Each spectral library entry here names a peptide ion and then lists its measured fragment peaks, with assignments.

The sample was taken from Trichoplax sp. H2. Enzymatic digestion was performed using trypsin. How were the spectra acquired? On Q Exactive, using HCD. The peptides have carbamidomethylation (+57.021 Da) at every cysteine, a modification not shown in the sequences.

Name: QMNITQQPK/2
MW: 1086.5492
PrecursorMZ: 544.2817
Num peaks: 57
76.090 6
83.061 7
84.045 33 Imm-Q-NH3
84.081 49 Imm-K-NH3
85.270 5
86.097 60 Imm-L/I
87.056 22 Imm-N
88.040 6
96.757 28
101.071 32 a1
104.053 7 Imm-M
110.072 9
120.081 36
120.820 5
129.102 79 y1-H2O
130.086 13 y1-NH3
134.857 6
136.075 12
147.112 38 y1
159.076 6
167.081 77
175.119 11
184.107 38
192.740 5
200.139 26 NI-CO internal
212.101 6 TQ-H2O internal
214.100 28
215.085 14
219.149 32
226.154 12 y2-H2O
228.134 9 NI internal
230.114 14 TQ internal
232.111 13 a2
239.115 7
242.095 24 b2-H2O
243.079 24 b2-NH3
244.165 87 y2
260.197 8
312.101 6
354.212 8 y3-H2O
355.196 13 y3-NH3
356.140 6 b3-H2O
357.122 62 b3-NH3
358.172 13 TQQ internal
437.291 5
442.206 6
483.256 7 y4-NH3
500.279 7 y4
535.275 57 precursor-H2O++
584.301 7 y5-NH3
592.682 6
601.329 100 y5
661.405 7
714.409 21 y6
717.411 6
826.374 6
828.455 32 y7
Estimated confidence: very strong

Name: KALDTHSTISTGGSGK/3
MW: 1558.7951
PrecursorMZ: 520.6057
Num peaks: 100
73.047 8
74.061 3 y1++
84.081 100 Imm-K-NH3
86.097 16 Imm-L/I
91.058 2
96.759 1
101.108 5 a1
110.071 31 Imm-H
129.102 55 y1-H2O
130.086 4 y1-NH3
145.061 2
147.113 8 y1
149.045 17
150.044 4
155.118 6
157.133 3
161.092 2
167.055 11
168.055 3
183.112 6 b2-NH3
185.128 3
186.124 4 y2-H2O
187.143 2
189.087 3
195.088 2
200.139 2 b2
204.134 10 y2
221.083 2
222.086 3
223.063 3
239.094 2
239.113 9
281.050 13
282.051 13
283.049 3
284.161 2
291.165 4 y3
299.061 37
301.059 12
311.170 7
319.684 10
325.168 4 b6-NH3++
326.147 2 THS internal
333.681 7 b6++
342.017 2
344.976 5
345.976 7
346.974 2
348.189 4 y4
359.028 3
359.679 3
360.028 4
361.027 3
368.192 5 b7-H2O++
368.686 4 b7-NH3++
377.197 6 b7++
386.177 4
401.201 4 ALDT internal
405.208 11 y5
409.710 3
410.201 6
411.224 4 b4-NH3
415.035 3
416.036 12
417.033 4
418.715 11 b8-H2O++
426.245 18
427.720 2 b8++
428.253 6 b4
498.250 1
502.920 2
506.255 9 y6
508.926 5
510.265 4
511.279 3
511.751 4
512.265 2 b5-NH3
514.601 2 precursor-H2O+++
514.929 4 precursor-NH3+++
516.255 4 y11++
529.296 3 b5
538.260 2
549.272 2
557.775 4 y12-H2O++
566.779 6 y12++
575.277 1 y7-H2O
593.289 25 y7
614.286 11
625.292 1
666.352 4 b6
671.310 3
671.833 3 y14-H2O++
680.833 5 y14++
698.337 2 b15-H2O++
706.374 8 y8
707.355 6 b15++
716.354 10 y15++
807.419 7 y9
858.427 2
894.451 11 y10
Estimated confidence: very strong

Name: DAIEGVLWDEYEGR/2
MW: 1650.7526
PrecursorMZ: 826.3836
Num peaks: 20
120.081 49
124.960 17
129.102 30
131.666 19
159.076 21 a2
175.119 20 y1
187.072 43 b2
215.138 44 IE-CO internal
227.176 23
233.164 21
243.133 23 IE internal
300.153 38 b3
585.289 32 b6
653.284 37 y5
768.322 45 y6
954.398 100 y7
1067.470 88 y8
1223.570 28 y10
1352.613 42 y11
1627.809 26
Estimated confidence: very strong

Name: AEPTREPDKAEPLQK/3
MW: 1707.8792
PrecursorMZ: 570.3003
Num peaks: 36
129.103 37 y1-H2O
130.086 7 y1-NH3
147.112 19 y1
154.341 5
155.081 28
173.092 100 a2
175.118 8
185.799 5
201.087 44 b2
237.244 4
240.135 7
257.160 5 y2-H2O
258.144 11 y2-NH3
275.171 5 y2
339.203 6 PLQ internal
412.717 7
448.234 6
463.719 5
485.308 36 y4
503.605 54 y13+++
512.761 5 b9++
513.288 5 y9++
604.320 5
614.347 6 y5
617.828 7
681.855 7
685.389 6 y6
690.850 6
696.331 12 PTREPD internal
746.388 9 y13-NH3++
754.907 99 y13++
824.426 6
1024.499 7 b9
1390.771 6
1513.263 5
1587.201 6
Estimated confidence: very strong